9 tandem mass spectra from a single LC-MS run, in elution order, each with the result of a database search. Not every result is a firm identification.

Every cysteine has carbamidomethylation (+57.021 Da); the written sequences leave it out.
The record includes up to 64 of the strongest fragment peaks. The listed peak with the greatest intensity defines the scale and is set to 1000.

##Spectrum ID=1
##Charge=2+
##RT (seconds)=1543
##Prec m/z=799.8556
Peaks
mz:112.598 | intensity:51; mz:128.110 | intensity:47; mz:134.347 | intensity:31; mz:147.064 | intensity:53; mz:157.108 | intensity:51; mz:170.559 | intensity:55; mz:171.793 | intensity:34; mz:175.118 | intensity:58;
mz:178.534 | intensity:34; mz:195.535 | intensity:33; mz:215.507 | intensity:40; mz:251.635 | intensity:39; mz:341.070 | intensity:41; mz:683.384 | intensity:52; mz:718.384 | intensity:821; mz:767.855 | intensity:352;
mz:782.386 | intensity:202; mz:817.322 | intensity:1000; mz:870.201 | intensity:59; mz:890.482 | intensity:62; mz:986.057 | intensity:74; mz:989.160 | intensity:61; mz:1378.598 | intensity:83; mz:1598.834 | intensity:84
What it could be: {"RPSSNCDPYM[+15.9949]VTR": "low, 60%"}
Identified fragments: y1 at 175.118 | y6 at 782.386 | b7 at 817.322 | y1-H2O at 157.108 | y6-CH4SO at 718.384 | y12-CH4SO at 1378.598 | prec-CH4SO++ at 767.855

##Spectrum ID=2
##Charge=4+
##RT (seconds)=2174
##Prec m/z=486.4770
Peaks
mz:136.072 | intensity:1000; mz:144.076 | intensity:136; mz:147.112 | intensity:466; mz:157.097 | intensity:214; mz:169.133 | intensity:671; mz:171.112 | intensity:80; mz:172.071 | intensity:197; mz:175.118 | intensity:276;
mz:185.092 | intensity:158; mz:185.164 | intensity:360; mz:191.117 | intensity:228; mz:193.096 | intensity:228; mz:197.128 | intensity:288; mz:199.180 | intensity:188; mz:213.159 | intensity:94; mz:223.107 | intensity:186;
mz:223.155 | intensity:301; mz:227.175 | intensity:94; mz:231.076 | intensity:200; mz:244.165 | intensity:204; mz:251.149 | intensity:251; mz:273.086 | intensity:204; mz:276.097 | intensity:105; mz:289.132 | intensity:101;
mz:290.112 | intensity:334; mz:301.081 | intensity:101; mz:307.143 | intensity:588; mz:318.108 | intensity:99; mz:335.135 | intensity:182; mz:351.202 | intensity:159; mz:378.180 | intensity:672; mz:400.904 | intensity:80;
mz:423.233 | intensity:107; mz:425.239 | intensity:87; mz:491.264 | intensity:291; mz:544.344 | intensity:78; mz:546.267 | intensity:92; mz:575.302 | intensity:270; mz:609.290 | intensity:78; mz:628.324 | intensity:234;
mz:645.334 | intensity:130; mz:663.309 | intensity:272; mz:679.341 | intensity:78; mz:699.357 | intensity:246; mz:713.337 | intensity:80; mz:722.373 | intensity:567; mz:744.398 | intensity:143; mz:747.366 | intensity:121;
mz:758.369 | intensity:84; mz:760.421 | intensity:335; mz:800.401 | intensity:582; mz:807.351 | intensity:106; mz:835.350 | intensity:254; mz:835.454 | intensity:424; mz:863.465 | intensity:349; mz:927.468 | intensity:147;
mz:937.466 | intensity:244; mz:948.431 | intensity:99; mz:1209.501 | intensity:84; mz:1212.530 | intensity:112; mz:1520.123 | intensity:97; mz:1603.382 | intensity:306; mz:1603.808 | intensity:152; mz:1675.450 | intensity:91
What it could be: {"NGYSPVLDCHTAHIACK": "very high, 99%"}
Identified fragments: y1 at 147.112 | y2 at 307.143 | y3 at 378.180 | y4 at 491.264 | y5 at 628.324 | y6 at 699.357 | y7 at 800.401 | y8 at 937.466 | y10 at 1212.530 | y11++ at 663.309 | b2 at 172.071 | b3 at 335.135 | y2-H2O at 289.132 | y2-NH3 at 290.112 | b3-NH3 at 318.108 | a2 at 144.076 | TAHI internal at 423.233 | PVLD internal at 425.239
Further peaks fit a co-eluting peptide: HLLEEGFK, 2+, precursor 486.76. Ions: b2 at 251.149 | y3 at 351.202 | y5 at 609.290 | b6 at 679.341 | y6 at 722.373 | y7 at 835.454

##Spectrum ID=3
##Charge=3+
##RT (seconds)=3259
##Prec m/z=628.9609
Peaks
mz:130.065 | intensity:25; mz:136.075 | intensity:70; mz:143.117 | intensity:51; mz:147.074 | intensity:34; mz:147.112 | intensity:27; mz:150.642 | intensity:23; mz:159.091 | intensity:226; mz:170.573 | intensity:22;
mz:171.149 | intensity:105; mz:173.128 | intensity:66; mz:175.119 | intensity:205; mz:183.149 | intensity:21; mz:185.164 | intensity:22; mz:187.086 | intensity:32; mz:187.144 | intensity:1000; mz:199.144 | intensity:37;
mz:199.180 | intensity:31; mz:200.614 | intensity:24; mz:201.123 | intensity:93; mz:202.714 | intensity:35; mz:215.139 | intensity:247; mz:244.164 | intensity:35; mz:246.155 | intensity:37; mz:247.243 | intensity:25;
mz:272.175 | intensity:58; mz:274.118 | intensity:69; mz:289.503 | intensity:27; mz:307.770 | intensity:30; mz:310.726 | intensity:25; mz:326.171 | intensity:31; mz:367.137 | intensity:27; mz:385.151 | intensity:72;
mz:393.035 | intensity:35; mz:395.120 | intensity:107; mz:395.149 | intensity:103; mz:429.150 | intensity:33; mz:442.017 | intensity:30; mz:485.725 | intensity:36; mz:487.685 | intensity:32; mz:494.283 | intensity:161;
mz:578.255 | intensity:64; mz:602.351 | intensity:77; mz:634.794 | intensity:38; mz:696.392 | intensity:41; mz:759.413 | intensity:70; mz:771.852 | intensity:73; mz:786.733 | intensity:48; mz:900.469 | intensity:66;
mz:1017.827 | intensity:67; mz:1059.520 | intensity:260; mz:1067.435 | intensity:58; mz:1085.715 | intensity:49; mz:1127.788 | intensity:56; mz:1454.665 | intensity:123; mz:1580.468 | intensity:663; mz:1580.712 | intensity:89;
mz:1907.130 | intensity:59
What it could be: {"TLESWIADDTSGDYRR": "high, 90%"}
Identified fragments: y1 at 175.119 | y3 at 494.283 | y10++ at 578.255 | y11++ at 634.794 | y12 at 1454.665 | b2 at 215.139 | y9-NH3 at 1067.435 | b3-H2O at 326.171 | a2 at 187.144 | SW internal at 274.118 | Imm-Y at 136.075 | Imm-W at 159.091

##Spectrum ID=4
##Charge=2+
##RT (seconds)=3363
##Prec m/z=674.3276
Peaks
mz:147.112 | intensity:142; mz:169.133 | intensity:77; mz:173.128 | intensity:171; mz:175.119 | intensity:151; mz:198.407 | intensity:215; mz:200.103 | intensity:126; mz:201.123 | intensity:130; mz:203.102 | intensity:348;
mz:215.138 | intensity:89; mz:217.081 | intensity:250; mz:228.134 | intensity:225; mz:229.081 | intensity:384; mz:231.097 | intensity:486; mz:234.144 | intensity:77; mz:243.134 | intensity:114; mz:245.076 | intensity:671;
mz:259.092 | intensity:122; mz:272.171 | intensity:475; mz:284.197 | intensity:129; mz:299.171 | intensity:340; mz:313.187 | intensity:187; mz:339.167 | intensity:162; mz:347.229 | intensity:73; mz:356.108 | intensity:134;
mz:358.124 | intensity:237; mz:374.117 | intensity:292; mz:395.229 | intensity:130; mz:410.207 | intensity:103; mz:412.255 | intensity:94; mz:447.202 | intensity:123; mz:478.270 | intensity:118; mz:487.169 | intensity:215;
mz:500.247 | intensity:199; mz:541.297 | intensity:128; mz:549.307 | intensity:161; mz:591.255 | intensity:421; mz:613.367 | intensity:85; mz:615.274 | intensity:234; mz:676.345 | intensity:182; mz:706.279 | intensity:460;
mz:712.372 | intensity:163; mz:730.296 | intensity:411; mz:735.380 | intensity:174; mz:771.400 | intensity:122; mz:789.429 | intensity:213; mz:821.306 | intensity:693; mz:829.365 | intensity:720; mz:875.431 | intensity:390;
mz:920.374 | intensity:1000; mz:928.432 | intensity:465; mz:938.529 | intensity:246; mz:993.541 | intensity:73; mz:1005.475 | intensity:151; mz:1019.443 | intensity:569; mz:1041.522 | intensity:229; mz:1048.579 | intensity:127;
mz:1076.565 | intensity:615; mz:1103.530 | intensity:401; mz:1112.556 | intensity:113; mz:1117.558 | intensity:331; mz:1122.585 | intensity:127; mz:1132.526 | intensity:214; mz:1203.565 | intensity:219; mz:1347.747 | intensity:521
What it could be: {"TEIEYYAMLSK": "high, 90%"}
Identified fragments: y1 at 147.112 | y2 at 234.144 | y3 at 347.229 | y4 at 478.270 | y5 at 549.307 | y6 at 712.372 | y7 at 875.431 | y9 at 1117.558 | b2 at 231.097 | a2 at 203.102

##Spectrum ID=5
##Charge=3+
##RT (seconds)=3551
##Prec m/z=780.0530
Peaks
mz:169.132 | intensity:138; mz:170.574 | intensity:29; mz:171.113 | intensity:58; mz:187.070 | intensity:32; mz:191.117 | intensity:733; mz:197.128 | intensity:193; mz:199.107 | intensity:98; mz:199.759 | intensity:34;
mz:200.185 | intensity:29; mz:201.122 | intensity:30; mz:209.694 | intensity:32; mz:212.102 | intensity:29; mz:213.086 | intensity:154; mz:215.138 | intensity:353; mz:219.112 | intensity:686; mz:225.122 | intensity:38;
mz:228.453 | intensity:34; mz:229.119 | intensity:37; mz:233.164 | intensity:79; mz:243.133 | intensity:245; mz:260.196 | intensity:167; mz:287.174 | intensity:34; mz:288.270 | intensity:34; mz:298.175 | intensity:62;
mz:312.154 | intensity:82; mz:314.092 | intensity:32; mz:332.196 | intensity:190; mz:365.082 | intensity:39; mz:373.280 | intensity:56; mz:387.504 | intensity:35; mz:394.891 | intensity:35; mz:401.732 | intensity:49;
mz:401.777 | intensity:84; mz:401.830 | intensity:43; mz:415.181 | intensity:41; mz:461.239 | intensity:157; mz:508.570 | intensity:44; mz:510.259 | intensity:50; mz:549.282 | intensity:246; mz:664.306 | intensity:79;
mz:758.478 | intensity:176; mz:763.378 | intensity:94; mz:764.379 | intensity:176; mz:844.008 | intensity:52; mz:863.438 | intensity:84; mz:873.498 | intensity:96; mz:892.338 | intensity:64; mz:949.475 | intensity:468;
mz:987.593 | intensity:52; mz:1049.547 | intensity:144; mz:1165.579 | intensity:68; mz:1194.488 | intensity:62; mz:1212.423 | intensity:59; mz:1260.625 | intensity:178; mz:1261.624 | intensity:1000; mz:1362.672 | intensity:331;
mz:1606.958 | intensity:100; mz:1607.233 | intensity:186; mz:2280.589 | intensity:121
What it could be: {"AFLEIDADSNEM[+15.9949]IDKQELIK": "high, 90%"}
Identified fragments: y2 at 260.196 | y3 at 373.280 | y6 at 758.478 | y7 at 873.498 | b2 at 219.112 | b3 at 332.196 | b4 at 461.239 | a2 at 191.117 | IDAD internal at 415.181

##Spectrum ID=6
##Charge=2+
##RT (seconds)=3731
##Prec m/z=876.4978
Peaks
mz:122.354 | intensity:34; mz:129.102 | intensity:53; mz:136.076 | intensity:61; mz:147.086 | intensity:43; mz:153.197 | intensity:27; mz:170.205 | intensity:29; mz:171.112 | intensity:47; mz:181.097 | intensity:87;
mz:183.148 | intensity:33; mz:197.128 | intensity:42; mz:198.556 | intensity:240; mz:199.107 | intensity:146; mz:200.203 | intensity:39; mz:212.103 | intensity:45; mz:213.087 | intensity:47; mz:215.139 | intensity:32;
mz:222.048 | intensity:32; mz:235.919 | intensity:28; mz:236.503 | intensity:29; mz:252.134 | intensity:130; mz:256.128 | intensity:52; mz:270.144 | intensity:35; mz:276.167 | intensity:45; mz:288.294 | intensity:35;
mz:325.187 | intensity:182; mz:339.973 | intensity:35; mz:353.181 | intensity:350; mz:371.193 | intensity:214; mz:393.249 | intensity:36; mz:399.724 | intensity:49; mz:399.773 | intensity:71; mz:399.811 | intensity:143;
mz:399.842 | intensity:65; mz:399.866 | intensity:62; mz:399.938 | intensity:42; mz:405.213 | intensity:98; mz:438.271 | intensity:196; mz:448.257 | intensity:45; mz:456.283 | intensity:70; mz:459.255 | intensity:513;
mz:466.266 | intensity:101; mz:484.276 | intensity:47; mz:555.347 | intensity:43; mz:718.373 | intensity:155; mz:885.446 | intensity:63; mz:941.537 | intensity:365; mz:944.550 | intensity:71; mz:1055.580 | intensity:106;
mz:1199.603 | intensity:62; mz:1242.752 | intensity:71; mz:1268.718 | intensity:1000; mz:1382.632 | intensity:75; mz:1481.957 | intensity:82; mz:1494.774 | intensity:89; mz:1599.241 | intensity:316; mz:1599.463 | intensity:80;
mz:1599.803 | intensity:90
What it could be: {"PTATLPNILITGTPGTGK": "high, 90%"}
Identified fragments: y5 at 459.255 | y8 at 718.373 | y13 at 1268.718 | b2 at 199.107 | b3 at 270.144 | b4 at 371.193 | b5 at 484.276 | y1-H2O at 129.102 | b2-H2O at 181.097 | b3-H2O at 252.134 | b4-H2O at 353.181 | b5-H2O at 466.266 | a2 at 171.112 | a5 at 456.283 | TL-H2O internal at 197.128 | PN internal at 212.103 | TL internal at 215.139 | GTP internal at 256.128 | LPN internal at 325.187 | LPNI internal at 438.271

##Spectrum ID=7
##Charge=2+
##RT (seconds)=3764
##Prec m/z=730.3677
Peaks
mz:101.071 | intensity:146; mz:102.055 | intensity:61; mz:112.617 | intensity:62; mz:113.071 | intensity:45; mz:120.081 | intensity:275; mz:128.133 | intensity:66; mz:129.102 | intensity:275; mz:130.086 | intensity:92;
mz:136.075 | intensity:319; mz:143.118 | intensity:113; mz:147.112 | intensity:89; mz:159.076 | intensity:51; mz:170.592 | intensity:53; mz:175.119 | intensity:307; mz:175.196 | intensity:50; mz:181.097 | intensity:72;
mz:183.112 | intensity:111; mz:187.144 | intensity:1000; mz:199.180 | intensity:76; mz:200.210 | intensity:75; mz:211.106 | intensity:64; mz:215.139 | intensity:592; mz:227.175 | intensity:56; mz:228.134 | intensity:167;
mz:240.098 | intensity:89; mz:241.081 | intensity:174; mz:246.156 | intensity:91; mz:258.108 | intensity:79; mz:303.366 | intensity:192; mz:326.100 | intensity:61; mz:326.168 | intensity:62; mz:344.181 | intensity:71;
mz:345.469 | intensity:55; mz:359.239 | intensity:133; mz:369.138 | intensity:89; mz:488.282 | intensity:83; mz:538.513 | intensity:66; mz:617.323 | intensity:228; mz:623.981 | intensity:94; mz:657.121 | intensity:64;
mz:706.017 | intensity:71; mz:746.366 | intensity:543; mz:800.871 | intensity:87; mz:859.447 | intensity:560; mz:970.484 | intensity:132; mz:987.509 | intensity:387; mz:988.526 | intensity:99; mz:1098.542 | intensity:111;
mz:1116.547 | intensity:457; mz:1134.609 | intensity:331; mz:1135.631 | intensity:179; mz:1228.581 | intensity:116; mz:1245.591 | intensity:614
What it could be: {"TLEEQLEEEIAR": "very high, 99%"}
Identified fragments: y1 at 175.119 | y2 at 246.156 | y3 at 359.239 | y4 at 488.282 | y5 at 617.323 | y6 at 746.366 | y7 at 859.447 | y8 at 987.509 | y9 at 1116.547 | y10 at 1245.591 | b2 at 215.139 | b3 at 344.181 | y8-NH3 at 970.484 | y9-H2O at 1098.542 | b3-H2O at 326.168 | a2 at 187.144 | EQ-H2O internal at 240.098 | EQ internal at 258.108 | Imm-Q at 101.071 | Imm-E at 102.055

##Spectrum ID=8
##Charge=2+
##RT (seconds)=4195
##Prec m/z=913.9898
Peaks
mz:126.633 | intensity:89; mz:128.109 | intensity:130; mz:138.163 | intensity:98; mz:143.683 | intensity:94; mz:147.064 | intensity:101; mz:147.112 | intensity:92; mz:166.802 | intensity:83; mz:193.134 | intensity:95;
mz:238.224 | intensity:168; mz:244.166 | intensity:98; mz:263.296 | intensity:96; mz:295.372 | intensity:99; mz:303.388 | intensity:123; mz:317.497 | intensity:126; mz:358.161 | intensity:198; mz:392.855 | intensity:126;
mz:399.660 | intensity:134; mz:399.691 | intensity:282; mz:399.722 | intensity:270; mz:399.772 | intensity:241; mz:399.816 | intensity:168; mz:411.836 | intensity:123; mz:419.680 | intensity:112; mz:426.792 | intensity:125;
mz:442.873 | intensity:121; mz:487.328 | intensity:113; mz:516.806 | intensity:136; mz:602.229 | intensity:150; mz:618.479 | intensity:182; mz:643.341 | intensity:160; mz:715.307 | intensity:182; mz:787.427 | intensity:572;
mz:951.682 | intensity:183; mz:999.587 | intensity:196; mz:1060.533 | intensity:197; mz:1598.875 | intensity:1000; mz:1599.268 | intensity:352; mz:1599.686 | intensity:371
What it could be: {"EDIDEIILVGGSTQIPK": "high, 90%"}
Identified fragments: y1 at 147.112 | y2 at 244.166 | y8 at 787.427 | y10 at 999.587 | b3 at 358.161 | b5 at 602.229 | b6 at 715.307

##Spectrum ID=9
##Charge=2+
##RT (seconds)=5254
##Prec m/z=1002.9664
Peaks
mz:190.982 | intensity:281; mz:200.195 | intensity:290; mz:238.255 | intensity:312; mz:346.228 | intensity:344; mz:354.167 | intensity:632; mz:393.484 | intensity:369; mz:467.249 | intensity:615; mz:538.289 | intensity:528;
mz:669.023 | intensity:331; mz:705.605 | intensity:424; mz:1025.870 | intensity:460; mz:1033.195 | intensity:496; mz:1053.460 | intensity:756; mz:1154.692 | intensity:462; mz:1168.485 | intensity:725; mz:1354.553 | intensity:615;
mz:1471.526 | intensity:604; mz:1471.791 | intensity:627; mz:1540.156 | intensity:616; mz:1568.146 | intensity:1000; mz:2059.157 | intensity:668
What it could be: {"[-17.0265]-QIELALWDTAGQEDYNR": "high, 90%"}
Identified fragments: y9 at 1053.460 | y10 at 1168.485 | y11 at 1354.553 | b3 at 354.167 | b4 at 467.249 | b5 at 538.289

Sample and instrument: Origin (species): Schistosoma mansoni. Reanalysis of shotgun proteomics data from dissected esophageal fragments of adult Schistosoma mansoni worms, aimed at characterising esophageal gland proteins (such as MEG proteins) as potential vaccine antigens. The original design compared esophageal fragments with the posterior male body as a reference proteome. Experimental condition: material: esophageal fragment of adult worm; time: adult, 45 days after mouse infection. Protease for the digest: trypsin. Recorded on Q Exactive HF.